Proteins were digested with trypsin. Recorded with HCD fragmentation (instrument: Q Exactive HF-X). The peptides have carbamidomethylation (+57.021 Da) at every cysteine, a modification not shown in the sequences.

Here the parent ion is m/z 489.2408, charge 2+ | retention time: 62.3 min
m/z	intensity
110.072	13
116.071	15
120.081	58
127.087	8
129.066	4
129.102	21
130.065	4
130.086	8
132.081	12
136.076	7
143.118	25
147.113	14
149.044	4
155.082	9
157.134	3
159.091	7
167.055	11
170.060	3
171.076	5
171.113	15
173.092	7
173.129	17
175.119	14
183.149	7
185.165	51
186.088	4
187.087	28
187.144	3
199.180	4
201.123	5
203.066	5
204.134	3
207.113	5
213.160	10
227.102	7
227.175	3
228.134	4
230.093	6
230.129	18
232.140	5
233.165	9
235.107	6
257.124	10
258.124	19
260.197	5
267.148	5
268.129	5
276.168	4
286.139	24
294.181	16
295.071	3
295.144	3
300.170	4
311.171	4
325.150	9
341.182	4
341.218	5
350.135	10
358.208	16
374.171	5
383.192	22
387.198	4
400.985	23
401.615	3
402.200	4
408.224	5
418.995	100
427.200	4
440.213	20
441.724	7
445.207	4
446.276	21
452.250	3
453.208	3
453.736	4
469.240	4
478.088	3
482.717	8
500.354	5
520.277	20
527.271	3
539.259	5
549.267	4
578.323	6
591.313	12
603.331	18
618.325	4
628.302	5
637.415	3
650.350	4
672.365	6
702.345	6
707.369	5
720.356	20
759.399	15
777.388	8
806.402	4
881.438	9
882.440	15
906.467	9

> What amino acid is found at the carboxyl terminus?
That is lysine (K).

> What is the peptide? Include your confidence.
AWEAPEFK
Posterior probability: 0.98

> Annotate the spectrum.
120.081  Imm-F
129.102  y1-H2O
130.086  y1-NH3
147.113  y1
159.091  Imm-W
230.129  a2
258.124  b2
294.181  y2
445.207  y7-NH3^2+
520.277  y4
591.313  y5
702.345  y6-H2O
720.356  y6